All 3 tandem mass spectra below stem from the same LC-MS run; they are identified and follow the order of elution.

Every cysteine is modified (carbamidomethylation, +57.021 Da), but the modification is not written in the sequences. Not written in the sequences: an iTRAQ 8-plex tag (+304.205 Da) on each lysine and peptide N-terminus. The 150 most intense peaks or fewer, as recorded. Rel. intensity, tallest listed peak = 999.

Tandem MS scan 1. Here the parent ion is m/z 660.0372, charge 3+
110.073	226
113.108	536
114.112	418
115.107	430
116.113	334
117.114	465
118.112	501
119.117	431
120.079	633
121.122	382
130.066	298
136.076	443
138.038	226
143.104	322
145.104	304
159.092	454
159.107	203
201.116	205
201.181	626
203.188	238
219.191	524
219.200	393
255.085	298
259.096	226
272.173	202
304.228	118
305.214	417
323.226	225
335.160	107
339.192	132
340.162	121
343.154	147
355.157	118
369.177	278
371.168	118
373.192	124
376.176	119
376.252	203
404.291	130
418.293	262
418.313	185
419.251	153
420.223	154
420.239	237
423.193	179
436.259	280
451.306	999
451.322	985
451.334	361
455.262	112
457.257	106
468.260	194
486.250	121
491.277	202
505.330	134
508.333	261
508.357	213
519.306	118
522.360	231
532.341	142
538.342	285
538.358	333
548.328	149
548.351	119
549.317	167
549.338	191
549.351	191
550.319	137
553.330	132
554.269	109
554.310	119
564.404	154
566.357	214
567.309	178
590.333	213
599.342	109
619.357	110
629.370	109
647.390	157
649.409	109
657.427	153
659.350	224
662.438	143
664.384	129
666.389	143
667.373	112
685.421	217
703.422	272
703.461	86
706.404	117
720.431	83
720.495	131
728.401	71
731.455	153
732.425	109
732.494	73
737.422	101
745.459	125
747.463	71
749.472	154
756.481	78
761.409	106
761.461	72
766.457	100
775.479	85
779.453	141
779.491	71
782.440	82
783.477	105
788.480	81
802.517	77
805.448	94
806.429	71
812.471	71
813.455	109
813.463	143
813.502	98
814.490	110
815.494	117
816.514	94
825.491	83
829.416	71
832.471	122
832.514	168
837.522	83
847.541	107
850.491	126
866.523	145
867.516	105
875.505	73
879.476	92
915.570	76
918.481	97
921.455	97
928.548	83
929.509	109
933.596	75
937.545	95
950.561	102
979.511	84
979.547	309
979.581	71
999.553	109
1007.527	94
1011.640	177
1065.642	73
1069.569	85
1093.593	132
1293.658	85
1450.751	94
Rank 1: MIISTEWGAFSK
Match probability: 99%
Molecular formula: C77[13C]14H144N20[15N]2O24S; Intensity explained: 26%; Bond coverage: 8 of 11; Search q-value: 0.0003
Labelled peaks:
113.108,reporter ion
114.112,reporter ion
115.107,reporter ion
116.113,reporter ion
117.114,reporter ion
118.112,reporter ion
119.117,reporter ion
121.122,reporter ion
159.092,immonium W
305.214,intact tag
436.259,b1
451.322,y1
491.277,y6-18^2
538.358,y2
549.338,b2
685.421,y3
731.455,b4-18
813.463,y5
850.491,b5
979.547,b6
999.553,y6

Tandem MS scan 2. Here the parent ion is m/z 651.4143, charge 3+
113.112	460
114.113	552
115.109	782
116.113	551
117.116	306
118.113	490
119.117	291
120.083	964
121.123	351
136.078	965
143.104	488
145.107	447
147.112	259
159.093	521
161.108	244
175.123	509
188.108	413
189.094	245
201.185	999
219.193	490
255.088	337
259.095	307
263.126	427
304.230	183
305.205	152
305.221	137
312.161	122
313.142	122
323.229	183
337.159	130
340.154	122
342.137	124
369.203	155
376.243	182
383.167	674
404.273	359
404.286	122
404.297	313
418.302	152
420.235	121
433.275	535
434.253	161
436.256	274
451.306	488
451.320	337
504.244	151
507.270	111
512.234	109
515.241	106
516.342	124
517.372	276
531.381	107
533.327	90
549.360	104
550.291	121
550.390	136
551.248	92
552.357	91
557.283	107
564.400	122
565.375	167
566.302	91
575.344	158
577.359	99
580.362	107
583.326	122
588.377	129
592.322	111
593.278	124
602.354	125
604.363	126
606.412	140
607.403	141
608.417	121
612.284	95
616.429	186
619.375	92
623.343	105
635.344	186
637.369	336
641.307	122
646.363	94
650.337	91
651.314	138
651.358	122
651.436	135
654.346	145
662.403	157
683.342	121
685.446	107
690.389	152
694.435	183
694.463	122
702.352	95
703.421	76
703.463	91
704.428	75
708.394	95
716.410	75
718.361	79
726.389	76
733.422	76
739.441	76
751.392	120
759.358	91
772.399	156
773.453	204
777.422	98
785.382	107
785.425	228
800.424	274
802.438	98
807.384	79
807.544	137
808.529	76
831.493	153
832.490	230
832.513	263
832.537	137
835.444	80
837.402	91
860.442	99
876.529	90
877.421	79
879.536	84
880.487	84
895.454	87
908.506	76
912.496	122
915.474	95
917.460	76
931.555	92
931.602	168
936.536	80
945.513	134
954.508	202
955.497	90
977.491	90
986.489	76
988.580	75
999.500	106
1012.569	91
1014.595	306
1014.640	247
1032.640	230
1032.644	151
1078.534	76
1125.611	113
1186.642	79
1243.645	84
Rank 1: VLVSEVTLLSGVK
Match probability: 90%
Molecular formula: C75[13C]14H158N20[15N]2O25; Intensity explained: 22%; Bond coverage: 11 of 12; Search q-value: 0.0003
Labelled peaks:
113.112,reporter ion
114.113,reporter ion
115.109,reporter ion
116.113,reporter ion
117.116,reporter ion
118.113,reporter ion
119.117,reporter ion
404.273,y5^2
404.286,b1
451.320,y1
517.372,b2
550.390,y2
552.357,y8-17^2
607.403,y3
616.429,b3
685.446,b4-18
694.435,y4
703.463,b4
807.544,y5
832.513,b5
1014.595,b7-18
1032.640,b7

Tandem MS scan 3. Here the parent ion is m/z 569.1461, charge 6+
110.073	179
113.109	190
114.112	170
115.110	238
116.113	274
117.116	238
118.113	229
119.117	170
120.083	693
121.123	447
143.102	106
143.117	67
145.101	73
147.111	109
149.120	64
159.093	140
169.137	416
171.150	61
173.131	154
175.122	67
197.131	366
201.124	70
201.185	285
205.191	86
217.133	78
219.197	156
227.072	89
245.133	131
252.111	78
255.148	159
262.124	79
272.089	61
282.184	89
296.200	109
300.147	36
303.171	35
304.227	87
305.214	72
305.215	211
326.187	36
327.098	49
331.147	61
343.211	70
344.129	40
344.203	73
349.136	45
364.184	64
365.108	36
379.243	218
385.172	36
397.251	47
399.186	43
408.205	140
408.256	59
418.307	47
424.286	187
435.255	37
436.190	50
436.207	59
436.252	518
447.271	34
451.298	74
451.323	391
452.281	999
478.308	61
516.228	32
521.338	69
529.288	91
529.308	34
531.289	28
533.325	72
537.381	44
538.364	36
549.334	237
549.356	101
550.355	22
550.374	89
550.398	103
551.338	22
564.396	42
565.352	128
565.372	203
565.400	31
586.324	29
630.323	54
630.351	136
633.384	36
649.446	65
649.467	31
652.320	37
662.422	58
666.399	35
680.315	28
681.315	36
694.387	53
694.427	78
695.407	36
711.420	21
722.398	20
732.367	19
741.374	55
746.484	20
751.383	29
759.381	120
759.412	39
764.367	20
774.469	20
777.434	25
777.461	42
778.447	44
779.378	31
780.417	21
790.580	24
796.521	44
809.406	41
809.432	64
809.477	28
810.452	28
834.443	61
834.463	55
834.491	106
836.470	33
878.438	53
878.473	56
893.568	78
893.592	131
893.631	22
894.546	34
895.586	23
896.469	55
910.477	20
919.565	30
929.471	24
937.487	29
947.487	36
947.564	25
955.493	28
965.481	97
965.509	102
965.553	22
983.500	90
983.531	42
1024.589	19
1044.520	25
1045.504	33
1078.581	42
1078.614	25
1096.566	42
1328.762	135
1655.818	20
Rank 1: FIEDSSIPVVTVFNNDPSNHPFVVK
Match probability: 90%
Molecular formula: C143[13C]14H241N37[15N]2O45; Intensity explained: 31%; Bond coverage: 12 of 24; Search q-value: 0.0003
Labelled peaks:
110.073,immonium H
113.109,reporter ion
114.112,reporter ion
115.110,reporter ion
116.113,reporter ion
117.116,reporter ion
118.113,reporter ion
119.117,reporter ion
305.214,intact tag
424.286,a1
436.190,int(PSNH)
451.323,y1
452.281,b1
565.372,b2
649.446,y3
680.315,int(PSNHPF)
722.398,y10^2
796.521,y4
809.432,b4
878.473,b5-18
893.568,y5
896.469,b5
965.481,b6-18
983.500,b6
1078.581,b7-18
1096.566,b7
1328.762,y9

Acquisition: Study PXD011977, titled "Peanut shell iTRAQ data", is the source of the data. The sample under study is from Arachis hypogaea. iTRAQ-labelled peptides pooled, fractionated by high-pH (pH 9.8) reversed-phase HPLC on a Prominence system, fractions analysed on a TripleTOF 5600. The digesting enzyme was trypsin. The measurements were made on TripleTOF 5600.